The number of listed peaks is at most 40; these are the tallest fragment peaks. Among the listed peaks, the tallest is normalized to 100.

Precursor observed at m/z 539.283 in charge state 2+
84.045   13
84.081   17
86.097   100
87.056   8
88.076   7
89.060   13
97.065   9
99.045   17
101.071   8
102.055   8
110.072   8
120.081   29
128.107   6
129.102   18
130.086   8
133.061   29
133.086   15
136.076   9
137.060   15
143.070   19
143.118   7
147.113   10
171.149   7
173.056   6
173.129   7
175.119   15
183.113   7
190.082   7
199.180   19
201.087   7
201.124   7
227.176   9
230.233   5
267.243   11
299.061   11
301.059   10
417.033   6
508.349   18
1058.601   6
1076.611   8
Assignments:
imm. E-H2O	84.045
imm. L/I	86.097
imm. N	87.056
imm. Q	101.071
imm. E	102.055
imm. F	120.081
y1	133.061
y2-NH3	173.056
y2	190.082
a2	199.180
b2	227.176
Rank 1: LLEAFVQSGN
How sure: uncertain, 40%

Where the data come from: The proteins underwent trypsin digestion. Data acquired on Q Exactive. Fragments with a clear isotope pattern were recalculated as singly charged ions.